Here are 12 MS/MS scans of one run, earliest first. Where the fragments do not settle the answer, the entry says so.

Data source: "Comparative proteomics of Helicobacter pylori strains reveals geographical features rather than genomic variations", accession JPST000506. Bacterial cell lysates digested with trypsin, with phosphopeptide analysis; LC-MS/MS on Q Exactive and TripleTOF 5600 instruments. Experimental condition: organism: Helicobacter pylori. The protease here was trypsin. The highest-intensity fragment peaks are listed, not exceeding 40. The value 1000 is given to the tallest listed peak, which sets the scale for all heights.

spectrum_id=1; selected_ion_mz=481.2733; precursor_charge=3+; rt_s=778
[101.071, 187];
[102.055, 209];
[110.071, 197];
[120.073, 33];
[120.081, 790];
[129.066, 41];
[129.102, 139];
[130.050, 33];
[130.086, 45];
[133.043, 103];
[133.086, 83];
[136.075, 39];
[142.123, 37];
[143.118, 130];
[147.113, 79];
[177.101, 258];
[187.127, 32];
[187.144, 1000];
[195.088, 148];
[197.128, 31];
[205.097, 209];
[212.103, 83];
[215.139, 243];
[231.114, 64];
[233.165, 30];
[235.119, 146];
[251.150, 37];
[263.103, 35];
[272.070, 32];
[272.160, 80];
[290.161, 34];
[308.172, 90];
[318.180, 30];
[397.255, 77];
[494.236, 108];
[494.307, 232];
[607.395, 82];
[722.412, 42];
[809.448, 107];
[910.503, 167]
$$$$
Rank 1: TLGFLTSDLPHLK
Reliability: firm
Labelled peaks: y1 at 147.11 | y3 at 397.26 | y4 at 494.31 | y5 at 607.40 | y6 at 722.41 | y7 at 809.45 | y8 at 910.50 | b2 at 215.14 | b3 at 272.16 | y1-H2O at 129.10 | y1-NH3 at 130.09 | b2-H2O at 197.13 | a2 at 187.14 | int GF-CO at 177.10 | int GF at 205.10 | int PH at 235.12 | int HL at 251.15 | int LGF at 318.18 | Imm-H at 110.07 | Imm-F at 120.08

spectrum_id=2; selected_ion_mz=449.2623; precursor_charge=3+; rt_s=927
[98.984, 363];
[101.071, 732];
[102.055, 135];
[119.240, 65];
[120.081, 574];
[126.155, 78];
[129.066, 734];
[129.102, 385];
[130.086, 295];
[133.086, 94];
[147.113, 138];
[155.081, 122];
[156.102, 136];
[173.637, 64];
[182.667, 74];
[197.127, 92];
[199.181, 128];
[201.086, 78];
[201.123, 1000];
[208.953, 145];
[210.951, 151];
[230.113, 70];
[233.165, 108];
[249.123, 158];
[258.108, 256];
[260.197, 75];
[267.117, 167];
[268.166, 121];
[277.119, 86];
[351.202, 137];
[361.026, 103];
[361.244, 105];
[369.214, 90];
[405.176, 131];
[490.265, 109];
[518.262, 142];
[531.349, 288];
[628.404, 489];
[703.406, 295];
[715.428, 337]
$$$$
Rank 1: GAEFLISPGLTIK
Reliability: firm
Labelled peaks: y1 at 147.11 | y2 at 260.20 | y3 at 361.24 | y5 at 531.35 | y6 at 628.40 | y7 at 715.43 | b2 at 129.07 | b3 at 258.11 | b4 at 405.18 | b5 at 518.26 | y1-H2O at 129.10 | y1-NH3 at 130.09 | a2 at 101.07 | a3 at 230.11 | a5 at 490.27 | int PG at 155.08 | int AE at 201.09 | int IS at 201.12 | int EF-CO at 249.12 | int PGL at 268.17 | int EF at 277.12 | int PGLT at 369.21 | Imm-E at 102.06 | Imm-F at 120.08

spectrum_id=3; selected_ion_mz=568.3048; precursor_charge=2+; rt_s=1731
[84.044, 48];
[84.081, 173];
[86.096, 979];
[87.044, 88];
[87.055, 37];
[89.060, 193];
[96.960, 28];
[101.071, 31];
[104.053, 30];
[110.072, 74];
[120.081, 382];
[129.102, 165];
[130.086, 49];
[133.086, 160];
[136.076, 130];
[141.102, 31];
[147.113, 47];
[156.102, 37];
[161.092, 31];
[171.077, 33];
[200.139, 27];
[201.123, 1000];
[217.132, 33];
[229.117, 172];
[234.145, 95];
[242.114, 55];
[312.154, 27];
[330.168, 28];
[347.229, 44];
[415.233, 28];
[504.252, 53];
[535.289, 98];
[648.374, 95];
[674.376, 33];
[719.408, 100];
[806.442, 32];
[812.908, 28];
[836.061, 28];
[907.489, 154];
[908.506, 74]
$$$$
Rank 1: DITSALGMLSK
Reliability: firm
Labelled peaks: y1 at 147.11 | y2 at 234.15 | y3 at 347.23 | y5 at 535.29 | y6 at 648.37 | y7 at 719.41 | y8 at 806.44 | y9 at 907.49 | b2 at 229.12 | b3 at 330.17 | y1-H2O at 129.10 | y1-NH3 at 130.09 | b3-H2O at 312.15 | a2 at 201.12 | int LGML at 415.23 | Imm-K-NH3 at 84.08 | Imm-L/I at 86.10 | Imm-M at 104.05 | y9 iso1 at 908.51

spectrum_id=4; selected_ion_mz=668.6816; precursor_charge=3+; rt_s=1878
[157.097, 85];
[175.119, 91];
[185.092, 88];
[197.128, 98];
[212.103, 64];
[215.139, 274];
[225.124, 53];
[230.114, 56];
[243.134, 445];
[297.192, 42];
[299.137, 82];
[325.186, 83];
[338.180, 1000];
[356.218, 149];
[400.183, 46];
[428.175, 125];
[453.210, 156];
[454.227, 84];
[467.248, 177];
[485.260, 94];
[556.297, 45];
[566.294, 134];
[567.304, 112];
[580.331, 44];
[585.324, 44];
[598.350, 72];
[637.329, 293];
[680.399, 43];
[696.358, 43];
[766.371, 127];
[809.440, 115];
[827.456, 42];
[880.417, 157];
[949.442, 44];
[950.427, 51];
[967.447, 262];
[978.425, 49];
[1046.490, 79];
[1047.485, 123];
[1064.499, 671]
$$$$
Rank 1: ELLELAGTLPSNEAIDYR
Reliability: firm
Labelled peaks: y1 at 175.12 | y2 at 338.18 | y3 at 453.21 | y4 at 566.29 | y5 at 637.33 | y6 at 766.37 | y7 at 880.42 | y8 at 967.45 | y9 at 1064.50 | b2 at 243.13 | b3 at 356.22 | b4 at 485.26 | b5 at 598.35 | b8 at 827.46 | y8-H2O at 949.44 | y8-NH3 at 950.43 | y9-H2O at 1046.49 | b2-H2O at 225.12 | b4-H2O at 467.25 | b5-H2O at 580.33 | b8-H2O at 809.44 | a2 at 215.14 | int PS-CO at 157.10 | int PS at 185.09 | int AGT-H2O at 212.10 | int AGT at 230.11 | int PSN at 299.14 | int PSNE at 428.18

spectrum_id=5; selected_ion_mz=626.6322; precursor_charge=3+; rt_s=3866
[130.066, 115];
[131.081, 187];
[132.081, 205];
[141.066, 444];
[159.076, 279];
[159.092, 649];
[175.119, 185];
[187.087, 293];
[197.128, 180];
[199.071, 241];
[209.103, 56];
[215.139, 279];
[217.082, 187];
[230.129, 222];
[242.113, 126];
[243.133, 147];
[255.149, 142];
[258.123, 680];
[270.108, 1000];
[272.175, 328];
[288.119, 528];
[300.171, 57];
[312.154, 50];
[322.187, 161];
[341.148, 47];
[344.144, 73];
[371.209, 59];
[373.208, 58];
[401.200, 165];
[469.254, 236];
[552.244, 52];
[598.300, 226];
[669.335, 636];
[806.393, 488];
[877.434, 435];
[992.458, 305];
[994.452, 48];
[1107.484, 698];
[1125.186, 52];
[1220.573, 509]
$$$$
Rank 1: ASEIAWLDDAHAEFFR
Reliability: firm
Labelled peaks: y1 at 175.12 | y2 at 322.19 | y3 at 469.25 | y4 at 598.30 | y5 at 669.34 | y6 at 806.39 | y7 at 877.43 | y8 at 992.46 | y9 at 1107.48 | y10 at 1220.57 | b2 at 159.08 | b3 at 288.12 | b4 at 401.20 | b2-H2O at 141.07 | b3-H2O at 270.11 | a2 at 131.08 | a4 at 373.21 | int SE-H2O at 199.07 | int AH at 209.10 | int EI-CO at 215.14 | int SE at 217.08 | int AW-CO at 230.13 | int EI at 243.13 | int AW at 258.12 | int WL-CO at 272.18 | int WL at 300.17 | int LDD at 344.14 | int IAW at 371.21 | Imm-W at 159.09

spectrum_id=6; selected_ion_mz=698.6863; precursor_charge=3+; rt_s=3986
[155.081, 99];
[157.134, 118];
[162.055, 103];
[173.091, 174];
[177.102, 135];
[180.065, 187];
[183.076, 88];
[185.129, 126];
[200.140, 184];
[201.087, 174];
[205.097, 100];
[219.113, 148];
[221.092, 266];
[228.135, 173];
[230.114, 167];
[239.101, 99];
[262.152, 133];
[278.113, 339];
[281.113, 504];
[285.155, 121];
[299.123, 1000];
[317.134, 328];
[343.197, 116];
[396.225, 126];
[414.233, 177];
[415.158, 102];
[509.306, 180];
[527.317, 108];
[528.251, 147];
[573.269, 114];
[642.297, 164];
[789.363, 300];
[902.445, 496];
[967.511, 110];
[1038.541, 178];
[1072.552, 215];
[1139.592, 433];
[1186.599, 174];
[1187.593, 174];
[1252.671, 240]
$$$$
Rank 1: EAYNLFAVNGILFNHESR
Reliability: good
Labelled peaks: y2 at 262.15 | y4 at 528.25 | y5 at 642.30 | y6 at 789.36 | y7 at 902.45 | y9 at 1072.55 | y10 at 1186.60 | b2 at 201.09 | b2-H2O at 183.08 | b5-H2O at 573.27 | a2 at 173.09 | int AVN at 285.16 | y10 iso1 at 1187.59

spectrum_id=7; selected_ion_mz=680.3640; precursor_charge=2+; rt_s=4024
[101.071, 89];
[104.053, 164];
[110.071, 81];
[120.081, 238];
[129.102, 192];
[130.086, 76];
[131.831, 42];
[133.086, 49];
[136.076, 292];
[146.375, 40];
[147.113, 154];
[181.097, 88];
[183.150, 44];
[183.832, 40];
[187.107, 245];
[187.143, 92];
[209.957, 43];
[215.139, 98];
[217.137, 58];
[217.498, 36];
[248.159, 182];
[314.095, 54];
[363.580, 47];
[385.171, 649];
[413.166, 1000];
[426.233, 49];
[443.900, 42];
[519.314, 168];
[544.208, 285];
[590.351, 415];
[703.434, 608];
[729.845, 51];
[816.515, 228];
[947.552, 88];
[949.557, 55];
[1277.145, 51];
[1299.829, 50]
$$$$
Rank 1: (pyro)-QSDVMIIAGTLTK
Reliability: firm
Labelled peaks: y1 at 147.11 | y2 at 248.16 | y5 at 519.31 | y6 at 590.35 | y7 at 703.43 | y8 at 816.52 | y9 at 947.55 | b3 at 314.10 | b4 at 413.17 | b5 at 544.21 | y1-H2O at 129.10 | y1-NH3 at 130.09 | a4 at 385.17 | int TL-CO at 187.14 | int TL at 215.14 | Imm-Q at 101.07 | Imm-M at 104.05

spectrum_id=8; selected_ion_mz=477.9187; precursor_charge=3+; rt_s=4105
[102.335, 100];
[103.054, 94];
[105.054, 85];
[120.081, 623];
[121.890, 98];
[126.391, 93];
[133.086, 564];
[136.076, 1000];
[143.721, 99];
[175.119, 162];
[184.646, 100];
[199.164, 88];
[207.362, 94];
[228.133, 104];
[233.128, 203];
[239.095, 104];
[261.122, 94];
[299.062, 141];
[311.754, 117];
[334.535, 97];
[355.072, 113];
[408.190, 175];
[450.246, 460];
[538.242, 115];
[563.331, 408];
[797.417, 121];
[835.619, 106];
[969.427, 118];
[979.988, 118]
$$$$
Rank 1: INPYFYAIFQR
Reliability: firm
Labelled peaks: y1 at 175.12 | y3 at 450.25 | y4 at 563.33 | b2 at 228.13 | int PY-CO at 233.13 | int PY at 261.12 | int PYF at 408.19 | Imm-F at 120.08 | Imm-Y at 136.08

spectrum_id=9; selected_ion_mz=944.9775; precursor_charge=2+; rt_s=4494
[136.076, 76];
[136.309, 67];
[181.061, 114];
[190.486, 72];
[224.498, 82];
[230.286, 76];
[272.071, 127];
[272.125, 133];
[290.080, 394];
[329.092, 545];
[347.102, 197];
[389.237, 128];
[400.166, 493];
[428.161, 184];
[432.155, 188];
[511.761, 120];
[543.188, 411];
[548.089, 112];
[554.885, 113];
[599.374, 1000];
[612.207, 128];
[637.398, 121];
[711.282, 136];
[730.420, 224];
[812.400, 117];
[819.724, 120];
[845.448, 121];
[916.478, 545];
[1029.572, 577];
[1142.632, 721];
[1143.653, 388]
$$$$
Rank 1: EC(cam)GVDSVLIADMPLIEK
Reliability: firm
Labelled peaks: y3 at 389.24 | y5 at 599.37 | y6 at 730.42 | y7 at 845.45 | y8 at 916.48 | y9 at 1029.57 | y10 at 1142.63 | b2 at 290.08 | b3 at 347.10 | b2-H2O at 272.07 | b3-H2O at 329.09 | b4-H2O at 428.16 | b5-H2O at 543.19 | int GVD at 272.13 | int C(cam)GVD at 432.16 | y10 iso1 at 1143.65

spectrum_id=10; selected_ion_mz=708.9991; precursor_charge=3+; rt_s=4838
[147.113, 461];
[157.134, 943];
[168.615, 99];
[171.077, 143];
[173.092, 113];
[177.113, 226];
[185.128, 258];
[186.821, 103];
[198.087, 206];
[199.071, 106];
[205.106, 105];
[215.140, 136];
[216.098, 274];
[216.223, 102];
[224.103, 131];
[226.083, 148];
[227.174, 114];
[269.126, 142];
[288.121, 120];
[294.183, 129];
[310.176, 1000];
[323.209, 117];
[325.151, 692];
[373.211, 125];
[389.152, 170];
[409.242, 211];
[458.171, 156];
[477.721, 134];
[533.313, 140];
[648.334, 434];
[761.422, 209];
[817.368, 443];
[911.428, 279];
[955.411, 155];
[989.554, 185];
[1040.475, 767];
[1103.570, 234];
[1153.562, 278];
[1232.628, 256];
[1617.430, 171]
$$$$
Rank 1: QSAMGVFNHIEDAMNAVYK
Reliability: good
Labelled peaks: y1 at 147.11 | y2 at 310.18 | y3 at 409.24 | y8 at 911.43 | y9 at 1040.48 | y10 at 1153.56 | b2 at 216.10 | b2-H2O at 198.09 | b2-NH3 at 199.07 | b3-H2O at 269.13 | b5-NH3 at 458.17 | b8-H2O at 817.37 | b9-NH3 at 955.41 | b9-H2O^2 at 477.72
Looks chimeric with: AIENDLIDC(cam)LLK, charge 2, m/z 708.87; its peaks: b2 at 185.13 | y4 at 533.31 | y5 at 648.33 | y6 at 761.42 | y9 at 1103.57 | y10 at 1232.63

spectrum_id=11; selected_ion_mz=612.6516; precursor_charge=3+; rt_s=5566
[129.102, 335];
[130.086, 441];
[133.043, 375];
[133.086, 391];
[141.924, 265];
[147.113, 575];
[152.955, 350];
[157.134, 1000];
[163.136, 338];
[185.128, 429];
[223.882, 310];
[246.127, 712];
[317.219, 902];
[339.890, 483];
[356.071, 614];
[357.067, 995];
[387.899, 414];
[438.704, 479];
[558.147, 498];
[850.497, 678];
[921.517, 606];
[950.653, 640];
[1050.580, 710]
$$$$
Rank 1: ALQAEC(cam)IEAC(cam)FLIGLK
Reliability: tentative
Other candidates: ALQAEC(cam)LEAC(cam)FLIGLK, tentative
Labelled peaks (first sequence): y1 at 147.11 | y3 at 317.22 | y7 at 850.50 | y8 at 921.52 | y9 at 1050.58 | b2 at 185.13 | y1-H2O at 129.10 | y1-NH3 at 130.09 | a2 at 157.13 | Imm-C(cam) at 133.04

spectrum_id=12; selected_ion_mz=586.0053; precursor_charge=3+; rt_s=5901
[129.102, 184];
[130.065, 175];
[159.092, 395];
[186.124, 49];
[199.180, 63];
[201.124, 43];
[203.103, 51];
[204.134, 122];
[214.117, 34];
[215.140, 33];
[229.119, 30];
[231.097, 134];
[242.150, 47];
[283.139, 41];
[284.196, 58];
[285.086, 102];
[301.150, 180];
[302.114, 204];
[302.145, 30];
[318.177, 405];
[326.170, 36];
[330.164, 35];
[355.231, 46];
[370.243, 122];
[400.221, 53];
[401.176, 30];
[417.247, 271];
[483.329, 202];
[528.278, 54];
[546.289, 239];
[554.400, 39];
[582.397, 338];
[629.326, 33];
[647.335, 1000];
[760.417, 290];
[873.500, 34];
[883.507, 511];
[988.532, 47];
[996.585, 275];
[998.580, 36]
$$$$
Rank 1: KAGILVWDLITEVNGK
Reliability: firm
Labelled peaks: y2 at 204.13 | y3 at 318.18 | y4 at 417.25 | y5 at 546.29 | y6 at 647.34 | y7 at 760.42 | y8 at 873.50 | y9 at 988.53 | b4 at 370.24 | b5 at 483.33 | b6 at 582.40 | b8 at 883.51 | b9 at 996.59 | y1-H2O at 129.10 | y2-H2O at 186.12 | y3-NH3 at 301.15 | y4-NH3 at 400.22 | y5-H2O at 528.28 | y6-H2O at 629.33 | a6 at 554.40 | int DL-CO at 201.12 | int TE-CO at 203.10 | int VN at 214.12 | int IT at 215.14 | int DL at 229.12 | int TE at 231.10 | int AGI at 242.15 | int GIL at 284.20 | int WD at 302.11 | int TEV at 330.16 | int AGIL at 355.23 | int VWD at 401.18 | Imm-W at 159.09